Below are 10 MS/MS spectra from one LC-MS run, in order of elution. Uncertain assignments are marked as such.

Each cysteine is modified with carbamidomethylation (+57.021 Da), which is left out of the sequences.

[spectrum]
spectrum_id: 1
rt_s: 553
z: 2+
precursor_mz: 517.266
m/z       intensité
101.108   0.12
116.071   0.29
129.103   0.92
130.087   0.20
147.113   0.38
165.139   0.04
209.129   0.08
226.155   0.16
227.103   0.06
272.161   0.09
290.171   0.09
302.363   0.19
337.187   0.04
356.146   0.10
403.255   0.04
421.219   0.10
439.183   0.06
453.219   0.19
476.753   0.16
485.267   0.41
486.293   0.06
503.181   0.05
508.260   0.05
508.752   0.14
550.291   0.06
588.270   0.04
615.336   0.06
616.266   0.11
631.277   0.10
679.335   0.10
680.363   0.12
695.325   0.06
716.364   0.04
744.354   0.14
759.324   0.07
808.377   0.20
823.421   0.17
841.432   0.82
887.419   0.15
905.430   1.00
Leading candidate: KPEEM(+15.99)LE(+14.02)K
Reliability: fairly confident
Fragment matches:
101.108	a1
129.103	y1-H2O
130.087	y1-NH3
147.113	y1
209.129	b2-NH3
226.155	b2
227.103	internal PE
272.161	y2-H2O
290.171	y2
337.187	b3-H2O
356.146	internal PEE
403.255	y3
421.219	y7-CH4SO²⁺
453.219	y7²⁺
485.267	prec-CH4SO²⁺
486.293	y4-CH4SO
503.181	internal PEEM(+15.99)
508.260	prec-H2O²⁺
508.752	prec-NH3²⁺
550.291	y4
615.336	y5-CH4SO
616.266	internal PEEM(+15.99)L
631.277	b5
679.335	y5
680.363	b6-CH4SO
716.364	a6
744.354	b6
759.324	internal PEEM(+15.99)LE(+14.02)
808.377	y6
823.421	b7-CH4SO
841.432	y7-CH4SO
887.419	b7
905.430	y7

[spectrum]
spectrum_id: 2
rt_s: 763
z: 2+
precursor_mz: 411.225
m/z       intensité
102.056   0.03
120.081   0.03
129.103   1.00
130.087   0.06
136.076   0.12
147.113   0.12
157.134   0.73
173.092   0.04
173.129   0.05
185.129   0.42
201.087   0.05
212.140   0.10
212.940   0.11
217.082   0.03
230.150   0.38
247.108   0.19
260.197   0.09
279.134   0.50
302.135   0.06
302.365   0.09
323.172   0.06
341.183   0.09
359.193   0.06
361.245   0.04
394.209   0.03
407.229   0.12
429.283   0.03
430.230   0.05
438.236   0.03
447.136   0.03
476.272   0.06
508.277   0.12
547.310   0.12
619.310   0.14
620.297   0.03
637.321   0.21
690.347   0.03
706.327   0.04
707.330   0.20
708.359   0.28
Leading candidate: LAETKPY
Reliability: confident
Fragment matches:
102.056	immonium E
136.076	immonium Y
157.134	a2
173.092	internal AE-CO
185.129	b2
201.087	internal AE
212.140	internal TK-H2O
230.150	internal TK
279.134	y2
302.135	internal AET
341.183	internal ETK-H2O
359.193	internal ETK
407.229	y3
430.230	internal AETK
508.277	y4
619.310	y5-H2O
620.297	y5-NH3
637.321	y5
690.347	y6-H2O
708.359	y6

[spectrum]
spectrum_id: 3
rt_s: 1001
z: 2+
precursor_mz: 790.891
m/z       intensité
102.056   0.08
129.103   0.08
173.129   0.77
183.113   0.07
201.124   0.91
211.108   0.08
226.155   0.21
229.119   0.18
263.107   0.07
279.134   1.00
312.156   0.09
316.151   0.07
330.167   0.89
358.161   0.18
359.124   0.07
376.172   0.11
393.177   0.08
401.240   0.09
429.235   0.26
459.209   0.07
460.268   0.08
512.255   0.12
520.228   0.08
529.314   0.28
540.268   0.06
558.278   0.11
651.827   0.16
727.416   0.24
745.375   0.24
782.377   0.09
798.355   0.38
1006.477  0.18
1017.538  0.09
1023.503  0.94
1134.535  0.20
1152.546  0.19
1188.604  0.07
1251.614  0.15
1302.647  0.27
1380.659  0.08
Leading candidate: SLEVEPKPHGNNPY
Reliability: confident
Fragment matches:
102.056	immonium E
173.129	a2
183.113	b2-H2O
201.124	b2
211.108	internal EV-H2O
226.155	internal PK
229.119	internal EV
279.134	y2
312.156	b3-H2O
330.167	b3
358.161	internal EVE
393.177	y3
401.240	a4
429.235	b4
460.268	internal PKPH
512.255	y9²⁺
520.228	internal PHGNN
540.268	b5-H2O
558.278	b5
651.827	b12²⁺
782.377	prec-NH3²⁺
798.355	y7
1006.477	y9-NH3
1017.538	b9
1023.503	y9
1134.535	y10-H2O
1152.546	y10
1188.604	b11
1251.614	y11
1302.647	b12
1380.659	y12

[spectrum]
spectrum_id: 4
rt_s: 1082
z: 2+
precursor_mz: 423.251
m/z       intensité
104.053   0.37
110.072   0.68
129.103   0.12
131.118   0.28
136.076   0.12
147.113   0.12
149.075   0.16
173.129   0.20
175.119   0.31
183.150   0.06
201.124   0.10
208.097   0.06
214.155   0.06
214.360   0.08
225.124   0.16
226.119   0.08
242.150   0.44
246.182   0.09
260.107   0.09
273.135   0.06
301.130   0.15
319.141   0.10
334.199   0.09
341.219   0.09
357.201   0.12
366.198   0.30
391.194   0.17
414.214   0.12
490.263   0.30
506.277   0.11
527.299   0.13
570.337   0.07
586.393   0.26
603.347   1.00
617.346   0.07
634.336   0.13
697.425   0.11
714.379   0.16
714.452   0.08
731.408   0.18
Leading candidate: MQAGLVVK
Reliability: leaning
Fragment matches:
104.053	immonium M
129.103	y1-H2O
147.113	y1
246.182	y2
260.107	b2
586.393	y6
697.425	y7-NH3
714.452	y7

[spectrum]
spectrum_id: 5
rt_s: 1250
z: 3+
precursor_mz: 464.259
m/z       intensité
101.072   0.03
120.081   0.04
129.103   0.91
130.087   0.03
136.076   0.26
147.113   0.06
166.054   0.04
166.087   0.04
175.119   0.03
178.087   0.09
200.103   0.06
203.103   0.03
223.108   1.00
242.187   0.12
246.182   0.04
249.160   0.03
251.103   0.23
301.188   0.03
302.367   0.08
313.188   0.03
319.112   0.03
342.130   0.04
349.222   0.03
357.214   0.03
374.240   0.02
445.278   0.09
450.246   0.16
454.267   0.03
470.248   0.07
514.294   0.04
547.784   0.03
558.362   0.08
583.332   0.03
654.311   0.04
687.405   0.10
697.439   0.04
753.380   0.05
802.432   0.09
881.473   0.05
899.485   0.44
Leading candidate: SYLKPDELAQVK
Reliability: confident
Fragment matches:
101.072	immonium Q
129.103	y1-H2O
130.087	y1-NH3
136.076	immonium Y
147.113	y1
200.103	internal AQ
223.108	a2
242.187	internal LK
246.182	y2
251.103	b2
313.188	internal LAQ
342.130	internal PDE
357.214	y3-NH3
374.240	y3
445.278	y4
450.246	y8²⁺
454.267	internal LKPD
514.294	y9²⁺
558.362	y5
654.311	internal PDELAQ
687.405	y6
802.432	y7
881.473	y8-H2O
899.485	y8

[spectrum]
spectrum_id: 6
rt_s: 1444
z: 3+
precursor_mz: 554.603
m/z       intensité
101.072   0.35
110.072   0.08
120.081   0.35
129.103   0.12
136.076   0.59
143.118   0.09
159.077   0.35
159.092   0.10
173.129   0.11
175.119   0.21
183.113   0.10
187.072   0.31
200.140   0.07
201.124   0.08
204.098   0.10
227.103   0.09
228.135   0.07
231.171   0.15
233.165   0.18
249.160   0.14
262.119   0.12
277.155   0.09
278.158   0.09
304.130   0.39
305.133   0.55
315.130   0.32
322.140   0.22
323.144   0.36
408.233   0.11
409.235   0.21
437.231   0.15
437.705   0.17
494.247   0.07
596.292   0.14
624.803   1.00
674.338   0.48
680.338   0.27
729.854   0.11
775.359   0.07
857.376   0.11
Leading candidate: DAQVGGFLPESDRDR
Reliability: confident
Fragment matches:
101.072	immonium Q
120.081	immonium F
159.077	a2
175.119	y1
187.072	b2
200.140	internal QV-CO
227.103	internal PE
228.135	internal QV
262.119	internal GGF
315.130	b3
437.705	y7²⁺
494.247	y8²⁺
596.292	y10²⁺
624.803	y11²⁺
674.338	y12²⁺
729.854	y13-NH3²⁺
857.376	y7-NH3

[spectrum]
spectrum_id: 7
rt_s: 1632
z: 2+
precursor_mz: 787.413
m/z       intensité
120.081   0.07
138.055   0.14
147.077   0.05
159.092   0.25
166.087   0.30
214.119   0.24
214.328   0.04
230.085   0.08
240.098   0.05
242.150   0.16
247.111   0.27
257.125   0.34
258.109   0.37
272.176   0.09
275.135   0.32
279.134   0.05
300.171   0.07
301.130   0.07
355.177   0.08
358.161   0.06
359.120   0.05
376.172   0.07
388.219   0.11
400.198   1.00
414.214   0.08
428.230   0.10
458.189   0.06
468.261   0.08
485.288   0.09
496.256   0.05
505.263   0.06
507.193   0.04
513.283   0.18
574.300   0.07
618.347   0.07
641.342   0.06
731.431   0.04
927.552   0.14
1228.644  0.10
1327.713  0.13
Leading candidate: VM(+15.99)VGDEPVIIQ(+0.98)QTK
Reliability: tentative
Other candidates: VM(+15.99)VGDEPVIIQQ(+0.98)TK - doubtful
Same sequence; the site is what is uncertain.
Fragment matches (first sequence):
247.111	b2
505.263	y4
618.347	y5
731.431	y6
927.552	y8
1228.644	y11
1327.713	y12

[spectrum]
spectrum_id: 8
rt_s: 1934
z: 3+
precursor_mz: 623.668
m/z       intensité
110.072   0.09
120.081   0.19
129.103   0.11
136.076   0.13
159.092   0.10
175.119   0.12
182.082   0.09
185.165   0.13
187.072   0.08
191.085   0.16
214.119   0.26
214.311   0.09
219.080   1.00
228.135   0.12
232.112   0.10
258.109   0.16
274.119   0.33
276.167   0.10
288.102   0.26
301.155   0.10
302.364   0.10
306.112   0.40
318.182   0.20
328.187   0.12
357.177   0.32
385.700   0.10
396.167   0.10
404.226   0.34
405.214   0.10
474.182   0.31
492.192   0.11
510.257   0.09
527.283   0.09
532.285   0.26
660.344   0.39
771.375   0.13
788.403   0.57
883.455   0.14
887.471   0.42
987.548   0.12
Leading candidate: VNE(+14.02)LGVGEAVVQQQGATR
Reliability: fairly confident
Fragment matches:
175.119	y1
187.072	internal GE
214.119	b2
228.135	internal VQ
258.109	internal NE(+14.02)
276.167	y2
357.177	b3
385.700	y7-H2O²⁺
404.226	y4
510.257	b5-NH3
527.283	b5
532.285	y5
660.344	y6
771.375	y7-NH3
788.403	y7
883.455	b9
887.471	y8

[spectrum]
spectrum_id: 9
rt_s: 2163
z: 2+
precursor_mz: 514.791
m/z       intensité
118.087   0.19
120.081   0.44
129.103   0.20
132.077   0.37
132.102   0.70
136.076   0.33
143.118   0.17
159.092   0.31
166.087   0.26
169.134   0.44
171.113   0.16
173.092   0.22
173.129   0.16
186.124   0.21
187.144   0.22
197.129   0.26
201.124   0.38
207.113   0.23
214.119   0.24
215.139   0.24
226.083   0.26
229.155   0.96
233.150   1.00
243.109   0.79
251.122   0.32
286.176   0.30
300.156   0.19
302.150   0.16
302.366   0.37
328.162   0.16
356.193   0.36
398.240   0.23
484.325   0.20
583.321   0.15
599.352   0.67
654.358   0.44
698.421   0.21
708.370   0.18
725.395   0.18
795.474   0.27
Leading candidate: NQILNAAATL
Reliability: confident
Fragment matches:
132.102	y1
214.119	internal AAA
215.139	y2-H2O
226.083	b2-NH3
233.150	y2
243.109	b2
286.176	y3-H2O
328.162	internal NAAA
356.193	b3
583.321	b5
654.358	b6
708.370	b7-NH3
725.395	b7

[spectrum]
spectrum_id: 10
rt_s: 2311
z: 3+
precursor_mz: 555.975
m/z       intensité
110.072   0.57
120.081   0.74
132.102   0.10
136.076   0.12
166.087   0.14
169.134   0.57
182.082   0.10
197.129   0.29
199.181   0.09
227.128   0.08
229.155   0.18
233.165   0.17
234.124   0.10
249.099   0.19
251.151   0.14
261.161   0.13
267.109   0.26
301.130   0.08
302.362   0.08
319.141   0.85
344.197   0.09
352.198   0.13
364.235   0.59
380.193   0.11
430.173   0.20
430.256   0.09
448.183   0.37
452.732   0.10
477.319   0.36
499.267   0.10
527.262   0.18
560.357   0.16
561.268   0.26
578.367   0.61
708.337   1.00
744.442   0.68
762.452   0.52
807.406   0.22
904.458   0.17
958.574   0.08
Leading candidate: LIHITPSPVFIEHY
Reliability: tentative
Other candidates: LLHITPSPVFIEHY - tentative
The I/L forms fit the peaks equally well.
Fragment matches (first sequence):
110.072	immonium H
120.081	immonium F
136.076	immonium Y
169.134	internal PV-CO
182.082	y1
197.129	internal PV
199.181	a2
233.165	internal FI-CO
249.099	internal EH-H2O
251.151	internal IH
261.161	internal FI
267.109	internal EH
301.130	y2-H2O
319.141	y2
344.197	internal PVF
352.198	internal HIT
364.235	b3
380.193	internal IEH
430.173	y3-H2O
430.256	b8²⁺
448.183	y3
452.732	y7²⁺
477.319	b4
527.262	internal FIEH
560.357	b5-H2O
561.268	y4
578.367	b5
708.337	y5
744.442	b7-H2O
762.452	b7
807.406	y6
904.458	y7
958.574	b9

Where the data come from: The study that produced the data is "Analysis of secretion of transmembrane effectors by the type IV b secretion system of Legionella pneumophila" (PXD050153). This sample is of Legionella pneumophila origin. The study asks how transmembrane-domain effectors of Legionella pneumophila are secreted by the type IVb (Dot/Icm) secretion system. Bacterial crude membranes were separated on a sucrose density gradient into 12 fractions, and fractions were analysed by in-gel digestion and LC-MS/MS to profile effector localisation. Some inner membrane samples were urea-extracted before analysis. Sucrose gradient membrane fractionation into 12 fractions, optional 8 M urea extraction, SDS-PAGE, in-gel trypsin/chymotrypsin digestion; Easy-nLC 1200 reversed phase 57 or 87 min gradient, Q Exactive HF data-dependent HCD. Proteolytic enzyme: trypsin. Note that fragmentation was by HCD.